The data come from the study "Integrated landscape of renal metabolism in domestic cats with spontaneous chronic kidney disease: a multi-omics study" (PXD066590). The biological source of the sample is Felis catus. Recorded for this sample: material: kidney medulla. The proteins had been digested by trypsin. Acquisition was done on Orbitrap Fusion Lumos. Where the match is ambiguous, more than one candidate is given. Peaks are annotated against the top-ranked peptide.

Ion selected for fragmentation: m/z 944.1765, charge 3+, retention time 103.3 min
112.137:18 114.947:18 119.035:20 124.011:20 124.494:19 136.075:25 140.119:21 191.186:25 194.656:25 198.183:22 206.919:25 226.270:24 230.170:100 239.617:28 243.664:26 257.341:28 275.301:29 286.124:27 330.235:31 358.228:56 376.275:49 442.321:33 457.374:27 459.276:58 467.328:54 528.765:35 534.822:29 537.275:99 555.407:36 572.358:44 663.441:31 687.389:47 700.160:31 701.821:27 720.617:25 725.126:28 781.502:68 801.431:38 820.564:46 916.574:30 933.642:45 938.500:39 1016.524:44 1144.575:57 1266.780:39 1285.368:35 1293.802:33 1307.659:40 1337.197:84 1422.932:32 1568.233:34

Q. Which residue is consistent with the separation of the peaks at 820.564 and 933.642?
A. The step is 113.078; leucine or isoleucine (L/I) has residue mass 113.084 and matches it.

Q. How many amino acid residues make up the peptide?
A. 19 residues in total.

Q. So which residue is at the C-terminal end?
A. Lysine, symbol K.

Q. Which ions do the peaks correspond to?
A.
y1 +K(+229.16)	376.275
y3 +SK(+229.16)	820.564
y4 +I	933.642
y4++	467.328
y7 +AFD	1266.780
b1 +(+229.16)-Q	358.228
b2 +T	459.276
b3 +I	572.358
b4 +D	687.389
b5 +N	801.431
b7 +SQ	1016.524
b9 +GA	1144.575
b10 +Y	1307.659
a1	330.235
p-NH3+++	938.500
imm Y	136.075
cleaved tag	230.170

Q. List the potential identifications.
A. {"(+229.16)-QTIDNSQGAYQEAFDISK(+229.16)K(+229.16)": "firm, 99%"}

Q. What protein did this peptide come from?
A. 14-3-3 protein theta (YWHAB, A0ABI7VTP6), residues 173 to 191.

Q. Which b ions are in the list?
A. b1, b2, b3, b4, b5, b7, b9 and b10.

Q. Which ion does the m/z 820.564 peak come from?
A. Ion y3 is the peak at m/z 820.564: the last 3 residues (SKK), charge 1+.